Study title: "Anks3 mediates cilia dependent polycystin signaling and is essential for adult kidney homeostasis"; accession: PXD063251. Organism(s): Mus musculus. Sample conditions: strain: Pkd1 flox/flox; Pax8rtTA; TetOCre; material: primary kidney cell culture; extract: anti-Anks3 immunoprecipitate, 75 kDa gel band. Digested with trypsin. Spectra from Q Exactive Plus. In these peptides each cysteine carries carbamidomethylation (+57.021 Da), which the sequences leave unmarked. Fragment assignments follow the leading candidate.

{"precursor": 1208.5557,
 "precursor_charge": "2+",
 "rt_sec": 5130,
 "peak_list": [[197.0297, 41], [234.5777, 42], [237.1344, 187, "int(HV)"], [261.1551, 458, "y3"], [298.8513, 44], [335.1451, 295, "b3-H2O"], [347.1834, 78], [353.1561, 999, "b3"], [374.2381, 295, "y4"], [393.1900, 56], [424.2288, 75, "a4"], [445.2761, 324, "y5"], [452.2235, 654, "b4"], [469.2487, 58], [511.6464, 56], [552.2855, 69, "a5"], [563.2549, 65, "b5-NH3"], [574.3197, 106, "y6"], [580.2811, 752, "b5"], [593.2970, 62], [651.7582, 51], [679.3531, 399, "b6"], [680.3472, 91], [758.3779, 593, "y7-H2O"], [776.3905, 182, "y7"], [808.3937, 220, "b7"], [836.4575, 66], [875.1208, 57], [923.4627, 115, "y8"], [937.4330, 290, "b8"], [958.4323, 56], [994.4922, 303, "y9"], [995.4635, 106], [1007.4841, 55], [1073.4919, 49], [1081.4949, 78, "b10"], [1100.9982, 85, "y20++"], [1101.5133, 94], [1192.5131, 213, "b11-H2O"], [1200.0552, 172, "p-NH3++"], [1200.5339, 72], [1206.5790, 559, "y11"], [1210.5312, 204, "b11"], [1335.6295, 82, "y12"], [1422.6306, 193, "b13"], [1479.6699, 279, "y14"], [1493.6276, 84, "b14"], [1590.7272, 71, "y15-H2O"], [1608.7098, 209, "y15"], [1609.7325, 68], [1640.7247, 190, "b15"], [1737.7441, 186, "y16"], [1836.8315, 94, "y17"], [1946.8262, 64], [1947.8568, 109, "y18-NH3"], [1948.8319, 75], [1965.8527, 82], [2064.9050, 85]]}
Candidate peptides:
1. SQHVQVEEGSEPDAFW[Oxidation]EALGGK (confidence 90%)
Modifications: oxidation on W16; Chemical formula: C105H154N28O38; Precursor mass error: -0.4 ppm; Matched intensity: 86%; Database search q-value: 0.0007; From protein: Gelsolin (Gsn, P13020); Measured neutral mass: 2415.097 Da; Order taken from the database: S1-Q2, G9-S10, P12-D13, G20-K22